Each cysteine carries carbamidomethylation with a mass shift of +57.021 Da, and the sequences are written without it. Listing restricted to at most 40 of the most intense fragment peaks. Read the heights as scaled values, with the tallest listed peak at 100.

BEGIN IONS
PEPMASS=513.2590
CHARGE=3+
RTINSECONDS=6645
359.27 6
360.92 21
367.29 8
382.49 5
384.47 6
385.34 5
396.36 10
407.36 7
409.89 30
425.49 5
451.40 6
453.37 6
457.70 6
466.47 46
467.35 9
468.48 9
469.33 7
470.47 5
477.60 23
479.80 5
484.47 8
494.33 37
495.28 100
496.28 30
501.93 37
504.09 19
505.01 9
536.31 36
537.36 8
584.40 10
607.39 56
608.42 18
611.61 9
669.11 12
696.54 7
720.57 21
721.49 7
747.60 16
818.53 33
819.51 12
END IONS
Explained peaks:
ion	m/z
y3 +M(ox)LK	407.36
y4 +E	536.31
y5 +A	607.39
y6 +L	720.57
y6^2+	360.92
y11^2+	611.61
y12^2+ +D	669.11
b6	584.40
b7 +Y	747.60
b8 +A	818.53
b8^2+	409.89
b9^2+ +L	466.47
b10^2+ +A	501.93
b13^2+ +EM(ox)L	696.54
y7^2+ or b4-H2O	396.36
y4 13C	537.36
y5 13C	608.42
y6 13C	721.49
b8 13C	819.51
Potential peptides:
- SNDPVAYALAEM(ox)LK | 0.99
Modifications: oxidation on M12
Formula: C67H108N16O23S
Matched intensity: 56%

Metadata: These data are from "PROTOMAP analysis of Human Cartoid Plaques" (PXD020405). The sample derives from Homo sapiens. The sample: material: carotid atherosclerotic plaque tissue; clinical group: carotid atherosclerosis; method: SDS-PAGE in-gel tryptic digest, label-free LC-MS/MS; fraction: gel band 13. Digestion of the proteins employed trypsin. Frag. method: CID. Fragment tolerance: 0.5 m/z.